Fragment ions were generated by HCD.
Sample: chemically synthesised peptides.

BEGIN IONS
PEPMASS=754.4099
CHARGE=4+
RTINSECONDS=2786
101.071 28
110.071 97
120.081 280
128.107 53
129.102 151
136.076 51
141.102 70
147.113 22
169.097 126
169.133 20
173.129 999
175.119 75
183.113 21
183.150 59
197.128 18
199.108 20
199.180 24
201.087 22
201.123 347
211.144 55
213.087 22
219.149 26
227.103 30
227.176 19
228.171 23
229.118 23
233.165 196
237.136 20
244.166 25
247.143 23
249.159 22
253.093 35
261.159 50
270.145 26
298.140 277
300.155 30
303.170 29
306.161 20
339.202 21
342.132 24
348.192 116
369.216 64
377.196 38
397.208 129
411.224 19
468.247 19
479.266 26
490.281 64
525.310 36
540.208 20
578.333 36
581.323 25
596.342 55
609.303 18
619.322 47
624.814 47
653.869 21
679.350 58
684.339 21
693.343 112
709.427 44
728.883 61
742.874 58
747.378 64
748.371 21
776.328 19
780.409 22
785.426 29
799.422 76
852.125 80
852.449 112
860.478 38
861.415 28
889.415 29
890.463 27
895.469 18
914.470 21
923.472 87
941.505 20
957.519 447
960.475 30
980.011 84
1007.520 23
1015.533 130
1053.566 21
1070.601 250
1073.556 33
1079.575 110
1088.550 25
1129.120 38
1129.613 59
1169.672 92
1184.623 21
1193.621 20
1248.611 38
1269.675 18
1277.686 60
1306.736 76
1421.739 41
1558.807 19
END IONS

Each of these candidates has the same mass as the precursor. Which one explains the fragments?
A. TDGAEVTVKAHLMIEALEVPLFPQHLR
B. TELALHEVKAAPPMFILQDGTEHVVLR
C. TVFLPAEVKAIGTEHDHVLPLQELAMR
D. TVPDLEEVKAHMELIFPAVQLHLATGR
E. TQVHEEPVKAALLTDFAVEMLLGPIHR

C (TVFLPAEVKAIGTEHDHVLPLQELAMR). Matching b and y ions: 2 for A, 1 for B, 26 for C, 2 for D and 3 for E.

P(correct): 99%
Fragment ions:
  173.13 a2
  957.52 y8
  201.12 b2
  120.08 Imm-F
  298.14 int. PAE
  1070.60 y9
  233.17 int. FL-CO
  1015.53 y18 2+
  397.21 int. PAEV
  169.10 int. PA
  348.19 b3
  1079.58 y19 2+
  110.07 Imm-H
  1169.67 b11
  923.47 b17 2+
  980.01 y17 2+
  852.13 y23 3+
  1306.74 y11
  799.42 b22 3+
  175.12 y1
  141.10 int. PA-CO
  747.38 y6
  490.28 y4
  1277.69 y23 2+
  183.15 int. LP-CO
  1129.61 y20 2+ iso1
  596.34 int. PAEVKA
  211.14 int. LP
  261.16 int. FL
  619.32 y5
  1421.74 y12
  377.20 y3
  1129.12 y20 2+
  860.48 y7
  253.09 int. HD
  300.16 int. AEV
  101.07 Imm-Q
  479.27 y8 2+
  219.15 int. VF-CO
  247.14 int. VF
  228.17 int. VK
  229.12 int. EV
  201.09 int. AE
  653.87 y11 2+
  1053.57 y9-NH3
  183.11 b2-H2O
  1184.62 y21-H2O 2+
  339.20 int. PLQ
  914.47 b17-H2O 2+
  237.14 int. HV
  306.16 y2
  1193.62 y21 2+
  411.22 int. LPAE
  468.25 int. PLQE
  1558.81 y13